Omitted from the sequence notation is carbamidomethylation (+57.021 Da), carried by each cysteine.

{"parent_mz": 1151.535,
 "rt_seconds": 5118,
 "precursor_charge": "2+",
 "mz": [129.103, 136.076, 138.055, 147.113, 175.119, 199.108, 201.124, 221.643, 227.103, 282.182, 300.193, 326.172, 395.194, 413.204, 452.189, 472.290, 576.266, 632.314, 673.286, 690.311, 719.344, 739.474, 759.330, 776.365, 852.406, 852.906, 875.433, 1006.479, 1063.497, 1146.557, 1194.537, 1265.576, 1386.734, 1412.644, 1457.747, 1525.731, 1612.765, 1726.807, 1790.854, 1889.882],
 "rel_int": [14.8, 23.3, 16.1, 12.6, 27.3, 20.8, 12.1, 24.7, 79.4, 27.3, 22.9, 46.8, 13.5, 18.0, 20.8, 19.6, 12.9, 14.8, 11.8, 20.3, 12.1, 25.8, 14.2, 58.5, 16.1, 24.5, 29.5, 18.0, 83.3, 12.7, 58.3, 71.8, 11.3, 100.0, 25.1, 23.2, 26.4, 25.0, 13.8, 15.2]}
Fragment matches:
136.08	imm Y
175.12	y1
199.11	a2
201.12	SI internal
227.10	b2
326.17	b3
395.19	b4-H2O
413.20	b4
576.27	b5
632.31	y6
673.29	b6-NH3
690.31	b6
719.34	y7
759.33	b7-H2O
776.37	y8
875.43	y9
1006.48	y10
1063.50	y11
1194.54	y12
1265.58	y13
1412.64	y14
1525.73	y15
1612.77	y16
1726.81	y17
1889.88	y18
Match: PEVSYNSIFAMGMVGSGTNNAR - 99%
Chemical formula: C97H152N28O33S2
Calculated monoisotopic mass: 2301.0518 Da
Explained intensity: 74%
Bond coverage: 16 of 21
Protein match: 26S proteasome non-ATPase regulatory subunit 2 (PSMD2, Q13200)
Organism: Homo sapiens
Order not shown by the fragments: P1-E2, G17-A21

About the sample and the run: The biological material was derived from Homo sapiens. Sample details: material: bladder tissue; method: LC-MS/MS, Q Exactive HF. Tandem mass spectra were obtained by HCD.